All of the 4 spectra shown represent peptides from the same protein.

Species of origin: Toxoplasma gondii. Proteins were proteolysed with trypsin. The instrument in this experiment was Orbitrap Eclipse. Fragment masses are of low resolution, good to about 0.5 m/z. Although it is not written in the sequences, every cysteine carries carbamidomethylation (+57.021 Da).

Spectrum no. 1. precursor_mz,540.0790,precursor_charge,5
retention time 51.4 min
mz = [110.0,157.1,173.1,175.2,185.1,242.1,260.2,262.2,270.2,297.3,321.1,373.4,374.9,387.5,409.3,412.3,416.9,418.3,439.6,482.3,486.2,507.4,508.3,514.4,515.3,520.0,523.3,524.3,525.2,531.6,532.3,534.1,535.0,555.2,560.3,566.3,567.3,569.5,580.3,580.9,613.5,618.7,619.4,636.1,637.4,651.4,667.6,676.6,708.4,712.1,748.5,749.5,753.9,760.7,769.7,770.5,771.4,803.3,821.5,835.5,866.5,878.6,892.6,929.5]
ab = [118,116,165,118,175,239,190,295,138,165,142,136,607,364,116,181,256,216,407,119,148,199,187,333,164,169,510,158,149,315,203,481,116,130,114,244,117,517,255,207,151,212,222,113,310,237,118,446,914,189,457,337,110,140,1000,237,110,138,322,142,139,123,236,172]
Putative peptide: RLPFVGTSAHAVDADPGGLSPGAPNHR
Chance of being right: 99%
Annotation: imm(H) (110.0), y1+ (175.2), y4++ (262.2), b2+ (270.2), y7++ (374.9), b4+ (514.4), y4+ (523.3), y4+ isotope (524.3), b10++ (534.1), b11++ (569.5), b5+ (613.5), y6+ (651.4), b13-H2O++ (667.6), b13++ or y21+++ (676.6), b14++ (712.1), y7+ (748.5), b15++ (769.7), y8+ (835.5), b9+ (929.5)

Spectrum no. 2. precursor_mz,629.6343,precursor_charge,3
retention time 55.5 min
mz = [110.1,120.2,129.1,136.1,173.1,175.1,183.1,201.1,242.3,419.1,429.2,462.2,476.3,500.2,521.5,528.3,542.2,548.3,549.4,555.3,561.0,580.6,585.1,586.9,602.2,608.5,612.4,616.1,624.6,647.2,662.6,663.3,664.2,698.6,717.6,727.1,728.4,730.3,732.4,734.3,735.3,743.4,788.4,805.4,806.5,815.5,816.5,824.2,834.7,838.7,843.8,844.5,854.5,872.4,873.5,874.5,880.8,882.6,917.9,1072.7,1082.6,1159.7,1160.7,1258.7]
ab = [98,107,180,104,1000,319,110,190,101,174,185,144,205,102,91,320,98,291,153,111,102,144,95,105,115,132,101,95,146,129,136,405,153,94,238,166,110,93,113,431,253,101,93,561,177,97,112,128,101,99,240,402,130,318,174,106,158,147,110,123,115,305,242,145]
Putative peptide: SISFGHVSGPLAADEEDR
Chance of being right: 99%
Annotation: imm(H) (110.1), imm(F) (120.2), a2+ (173.1), y1+ (175.1), b2-H2O+ (183.1), b2+ (201.1), y3+ (419.1), b10-H2O++ (476.3), y4+ (548.3), y11++ (580.6), y5+ (663.3), y5+ isotope (664.2), y13++ (698.6), y14++ (727.1), b7+ (728.4), y6+ (734.3), y6+ isotope (735.3), y7+ (805.4), y7+ isotope (806.5), b8+ (815.5), y16++ (843.8), b9+ (872.4), b9+ isotope (873.5), b11+ (1082.6), y11+ (1159.7), y11+ isotope (1160.7), y12+ (1258.7)

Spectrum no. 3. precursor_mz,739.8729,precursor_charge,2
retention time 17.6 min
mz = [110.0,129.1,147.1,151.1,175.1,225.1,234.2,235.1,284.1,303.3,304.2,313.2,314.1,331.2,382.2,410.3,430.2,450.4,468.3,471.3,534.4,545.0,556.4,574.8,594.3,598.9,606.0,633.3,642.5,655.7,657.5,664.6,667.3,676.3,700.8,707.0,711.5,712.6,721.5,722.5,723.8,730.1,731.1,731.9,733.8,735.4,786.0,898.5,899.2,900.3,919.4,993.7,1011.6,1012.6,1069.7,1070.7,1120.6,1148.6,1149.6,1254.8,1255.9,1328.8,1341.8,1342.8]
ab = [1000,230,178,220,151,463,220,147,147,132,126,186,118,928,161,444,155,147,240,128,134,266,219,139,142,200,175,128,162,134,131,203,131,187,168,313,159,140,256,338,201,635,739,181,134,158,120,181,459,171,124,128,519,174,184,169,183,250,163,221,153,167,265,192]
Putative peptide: HSGGAPEVYIHPSK
Chance of being right: 99%
Annotation: y1-H2O+ (129.1), y1+ (147.1), b2+ (225.1), y2+ (234.2), y3+ (331.2), a5+ (382.2), b5+ (410.3), y4+ (468.3), precursor-H2O++ (731.1), b8+ (735.4), b9+ (898.5), b10+ (1011.6), b10+ isotope (1012.6), y9+ (1069.7), a11+ (1120.6), b11+ (1148.6), b11+ isotope (1149.6), y12+ (1254.8), y12+ isotope (1255.9), y13+ (1341.8), y13+ isotope (1342.8)

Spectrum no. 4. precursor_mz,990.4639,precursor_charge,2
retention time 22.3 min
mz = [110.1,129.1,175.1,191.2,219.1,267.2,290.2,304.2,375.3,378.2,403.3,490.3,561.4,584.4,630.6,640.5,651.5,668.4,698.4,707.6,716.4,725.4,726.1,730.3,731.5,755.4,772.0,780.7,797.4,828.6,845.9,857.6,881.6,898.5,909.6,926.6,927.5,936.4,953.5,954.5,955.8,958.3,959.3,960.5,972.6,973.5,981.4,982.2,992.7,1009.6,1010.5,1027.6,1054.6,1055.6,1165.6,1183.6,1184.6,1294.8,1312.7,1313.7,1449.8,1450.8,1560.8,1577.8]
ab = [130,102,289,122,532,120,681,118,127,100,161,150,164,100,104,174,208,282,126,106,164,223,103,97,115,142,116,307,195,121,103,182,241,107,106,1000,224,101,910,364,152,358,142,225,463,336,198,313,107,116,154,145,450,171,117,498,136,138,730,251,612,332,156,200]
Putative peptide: AFALQHEETPTGHAGEER
Chance of being right: 99%
Annotation: imm(H) (110.1), y1+ (175.1), a2+ (191.2), b2+ (219.1), b3+ (290.2), y2+ (304.2), a4+ (375.3), b4+ (403.3), y4+ (490.3), y5+ (561.4), a6+ (640.5), b6-NH3+ (651.5), b6+ (668.4), y6+ (698.4), y13++ (725.4), y7+ (755.4), b7+ (797.4), y16++ (881.6), a8+ (898.5), b8-NH3+ (909.6), b8+ (926.6), b8+ isotope (927.5), y9+ (953.5), y9+ isotope (954.5), precursor-H2O++ (981.4), b9-H2O+ (1009.6), b9-NH3+ (1010.5), b9+ (1027.6), y10+ (1054.6), y10+ isotope (1055.6), y11-H2O+ (1165.6), y11+ (1183.6), y11+ isotope (1184.6), y12-H2O+ (1294.8), y12+ (1312.7), y12+ isotope (1313.7), y13+ (1449.8), y13+ isotope (1450.8), y14-NH3+ (1560.8), y14+ (1577.8)

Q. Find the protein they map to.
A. Uncharacterized protein (TGME49_319900, S8F9P9).